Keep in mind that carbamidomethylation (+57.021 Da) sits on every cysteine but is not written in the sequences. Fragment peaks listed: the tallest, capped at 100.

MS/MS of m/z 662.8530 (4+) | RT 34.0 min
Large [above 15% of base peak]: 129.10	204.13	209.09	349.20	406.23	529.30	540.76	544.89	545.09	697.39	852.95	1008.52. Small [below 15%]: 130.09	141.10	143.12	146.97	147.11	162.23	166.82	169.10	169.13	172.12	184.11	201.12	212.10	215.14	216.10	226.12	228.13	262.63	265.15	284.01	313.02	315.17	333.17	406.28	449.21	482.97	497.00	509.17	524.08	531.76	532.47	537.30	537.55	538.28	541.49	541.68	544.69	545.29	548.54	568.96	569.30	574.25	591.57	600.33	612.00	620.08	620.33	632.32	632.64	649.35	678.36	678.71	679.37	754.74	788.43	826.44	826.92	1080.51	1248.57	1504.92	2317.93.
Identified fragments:
y1 +K 147.11
y2 +G 204.13
y3 +E 333.17
y5 +PV 529.30
y5^2+ 265.15
y6 +A 600.33
y7 +P 697.39
y7^2+ 349.20
y16^2+ 852.95
y16^3+ 568.96
y18^3+ +IK 649.35
y19^3+ +S 678.36
y23^3+ 826.44
y23^4+ 620.08
y1-H2O 129.10
y1-NH3 130.09
y3-H2O 315.17
y7-H2O 679.37
y16^3+ isotope 569.30
y23^4+ isotope 620.33
Top hit: (+43.01)-KDTDISIKPEGVREPDKPAPVEGK
Chance of being right: 80%
Alternative assignments: KDTDISIK(+43.01)PEGVREPDKPAPVEGK (confidence 5%)
Source protein: Reticulon-1 (RTN1, Q16799)
Location: 225-248

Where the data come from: Derived from Homo sapiens. These are HCD spectra.